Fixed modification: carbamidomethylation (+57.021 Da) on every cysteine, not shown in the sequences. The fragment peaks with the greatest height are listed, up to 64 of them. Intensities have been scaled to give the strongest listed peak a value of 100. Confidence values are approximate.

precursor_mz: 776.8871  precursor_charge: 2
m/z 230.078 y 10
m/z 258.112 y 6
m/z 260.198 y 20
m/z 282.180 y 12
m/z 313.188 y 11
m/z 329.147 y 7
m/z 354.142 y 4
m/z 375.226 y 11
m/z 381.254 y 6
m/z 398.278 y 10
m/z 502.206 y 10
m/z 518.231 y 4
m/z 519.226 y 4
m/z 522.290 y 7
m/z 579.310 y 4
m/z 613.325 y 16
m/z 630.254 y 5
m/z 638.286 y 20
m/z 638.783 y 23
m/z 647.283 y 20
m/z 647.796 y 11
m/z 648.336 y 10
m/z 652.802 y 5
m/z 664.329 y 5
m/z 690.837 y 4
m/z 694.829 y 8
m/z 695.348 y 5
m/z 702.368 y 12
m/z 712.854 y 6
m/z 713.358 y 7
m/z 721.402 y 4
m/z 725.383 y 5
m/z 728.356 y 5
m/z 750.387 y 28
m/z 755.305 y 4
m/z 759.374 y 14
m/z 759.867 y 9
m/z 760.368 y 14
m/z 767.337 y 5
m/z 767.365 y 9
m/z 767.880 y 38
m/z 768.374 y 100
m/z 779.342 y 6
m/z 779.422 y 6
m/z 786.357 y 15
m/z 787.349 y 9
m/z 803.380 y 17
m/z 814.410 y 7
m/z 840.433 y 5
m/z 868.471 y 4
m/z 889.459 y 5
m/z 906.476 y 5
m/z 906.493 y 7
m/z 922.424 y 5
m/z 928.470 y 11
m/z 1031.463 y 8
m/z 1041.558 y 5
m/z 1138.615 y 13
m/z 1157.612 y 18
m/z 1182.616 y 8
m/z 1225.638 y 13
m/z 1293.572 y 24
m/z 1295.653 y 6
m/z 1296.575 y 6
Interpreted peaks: 260.198 [y2]; 375.226 [y3]; 522.290 [y4]; 750.387 [y6]; 906.476 [y7]; 1295.653 [y10]; 648.336 [y10^2]; 712.854 [y11^2]; 258.112 [b2]; 519.226 [b4]; 647.283 [b5]; 803.380 [b6]; 1031.463 [b8]; 1293.572 [b10]; 889.459 [y7-17]; 354.142 [b3-18]; 502.206 [b4-17]; 630.254 [b5-17]; 786.357 [b6-17]; 638.286 [b10-18^2]; 638.783 [b10-17^2]; 694.829 [b11-18^2]; 767.880 [parent-18^2]; 768.374 [parent-17^2]; 713.358 [y11^2 iso1]
Suggested sequence: QENFQK[+27.9949]PMFDIK
Est. probability: 90%
Mods: formylation on K6 | Share of listed intensity explained: 56% | Bond coverage: 8 of 11 | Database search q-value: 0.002

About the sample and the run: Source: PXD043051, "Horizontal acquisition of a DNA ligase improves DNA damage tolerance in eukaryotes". Organism(s): Adineta vaga. The peptides result from digestion with trypsin. The instrument used was timsTOF Pro.